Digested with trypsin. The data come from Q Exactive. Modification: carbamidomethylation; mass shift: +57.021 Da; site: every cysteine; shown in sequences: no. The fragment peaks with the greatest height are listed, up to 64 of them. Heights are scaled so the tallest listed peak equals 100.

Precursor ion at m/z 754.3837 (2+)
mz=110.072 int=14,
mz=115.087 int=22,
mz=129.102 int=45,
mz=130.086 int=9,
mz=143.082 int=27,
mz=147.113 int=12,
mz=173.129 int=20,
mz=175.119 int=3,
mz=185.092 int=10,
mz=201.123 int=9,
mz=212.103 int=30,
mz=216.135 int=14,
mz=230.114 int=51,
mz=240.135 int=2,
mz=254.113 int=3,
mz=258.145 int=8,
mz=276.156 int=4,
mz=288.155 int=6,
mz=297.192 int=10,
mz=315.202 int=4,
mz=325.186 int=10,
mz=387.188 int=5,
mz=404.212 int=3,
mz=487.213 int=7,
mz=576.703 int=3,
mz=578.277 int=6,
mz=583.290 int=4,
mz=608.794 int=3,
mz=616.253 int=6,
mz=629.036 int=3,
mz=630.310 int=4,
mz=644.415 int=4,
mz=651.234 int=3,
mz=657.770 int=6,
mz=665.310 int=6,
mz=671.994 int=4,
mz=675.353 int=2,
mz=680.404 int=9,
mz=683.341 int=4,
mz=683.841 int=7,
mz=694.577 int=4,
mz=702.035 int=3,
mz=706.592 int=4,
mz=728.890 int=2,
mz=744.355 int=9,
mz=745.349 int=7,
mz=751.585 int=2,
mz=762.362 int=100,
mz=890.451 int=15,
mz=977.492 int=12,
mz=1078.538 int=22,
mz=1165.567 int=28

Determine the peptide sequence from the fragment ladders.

The neutral mass calculated from the precursor m/z 754.3837 and charge 2+ is 1506.753 Da.

y series read C-terminus first; origin at water plus a proton (19.018):
y1 147.113: +128.095 = K
y2 276.156: +129.043 = E
y3 404.212: +128.056 = Q
y5 578.277: +174.065 = perhaps S + S
y6 665.310: +87.033 = S
y7 762.362: +97.052 = P
y8 890.451: +128.089 = K
y9 977.492: +87.041 = S
y10 1078.538: +101.046 = T
y11 1165.567: +87.029 = S
What is left from the last y ion to MH+: 342.19 = tentatively R + W, order unknown

In the b series, reading runs from the N-terminus and begins at a proton (1.007):
b2 143.082: +142.075 = perhaps A + A
b3 230.114: +87.032 = S

Given the precursor mass, the b ion at 230.114 and the y ion at 1165.567 break bonds that are 113.09 apart: L/I

Combined: {142.075}SLSTSKPS{174.065}QEK. These steps give only the mass of each gap. Any L could be I.

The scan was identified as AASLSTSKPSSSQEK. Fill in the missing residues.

142.075: AA, 142.074 by calculation
174.065: SS, 174.064 by calculation
Its calculated mass is 1506.753 Da, and the precursor gives 1506.753.

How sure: 99%
Interpreted peaks: a2 = 115.087 | y1-18 = 129.102 | y1-17 = 130.086 | b2 = 143.082 | y1 = 147.113 | int SL-28 = 173.129 | int PS = 185.092 | int SL = 201.123 | b3-18 = 212.103 | int SK = 216.135 | b3 = 230.114 | y2-18 = 258.145 | y2 = 276.156 | int SLS = 288.155 | b4-18 = 325.186 | y3-17 = 387.188 | y3 = 404.212 | int PSSSQ = 487.213 | y5 = 578.277 | y11^2+ = 583.290 | int PSSSQE = 616.253 | y6 = 665.310 | y13^2+ = 683.341 | y7-18 = 744.355 | y7 = 762.362 | y8 = 890.451 | y9 = 977.492 | y10 = 1078.538 | y11 = 1165.567